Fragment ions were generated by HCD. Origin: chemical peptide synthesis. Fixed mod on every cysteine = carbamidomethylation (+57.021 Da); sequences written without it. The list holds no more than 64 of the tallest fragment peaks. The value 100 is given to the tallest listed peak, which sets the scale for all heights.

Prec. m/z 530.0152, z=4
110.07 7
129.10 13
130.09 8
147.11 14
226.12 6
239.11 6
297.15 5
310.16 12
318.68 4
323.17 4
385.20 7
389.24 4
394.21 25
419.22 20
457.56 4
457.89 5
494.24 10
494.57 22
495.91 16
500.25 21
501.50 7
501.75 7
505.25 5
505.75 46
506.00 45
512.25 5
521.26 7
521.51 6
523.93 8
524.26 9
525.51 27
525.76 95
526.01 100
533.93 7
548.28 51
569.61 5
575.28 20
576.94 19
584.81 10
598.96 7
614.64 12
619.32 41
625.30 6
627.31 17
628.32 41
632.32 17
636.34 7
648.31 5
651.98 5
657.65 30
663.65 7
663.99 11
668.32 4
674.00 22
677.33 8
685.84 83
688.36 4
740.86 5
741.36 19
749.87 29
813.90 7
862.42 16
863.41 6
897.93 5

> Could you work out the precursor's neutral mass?
Taking the proton mass 1.00728 off the m/z and then multiplying by 4 gives 2116.032 Da.

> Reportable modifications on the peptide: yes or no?
Modifications to report: none.

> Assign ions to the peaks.
110.07  immonium H
129.10  y1-H2O
130.09  y1-NH3
147.11  y1
226.12  internal-PQ
297.15  internal-PQA
323.17  b3
385.20  y6 2+
389.24  y3
394.21  b4
419.22  y11 3+
457.56  y12 3+
457.89  y12 3+ 13C
495.91  b15 3+
500.25  y13 3+
505.75  y19 4+
506.00  y19 4+ 13C
523.93  y14 3+
524.26  y14 3+ 13C
525.51  precursor-H2O 4+
525.76  precursor-NH3 4+
526.01  precursor-NH3 4+ 13C
533.93  b16 3+
548.28  b6
575.28  y16 3+
576.94  b17 3+
584.81  y10 2+
598.96  y17 3+
614.64  b18 3+
619.32  b7
625.30  b13 2+
628.32  y11 2+
632.32  y5
657.65  b19 3+
674.00  y19 3+
677.33  y12-NH3 2+
685.84  y12 2+
740.86  y13-H2O 2+
741.36  y13-NH3 2+
749.87  y13 2+
813.90  y15 2+
897.93  y17 2+

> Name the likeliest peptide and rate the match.
  PPQAPGAQDSGRSVHNELEK, firm, 99%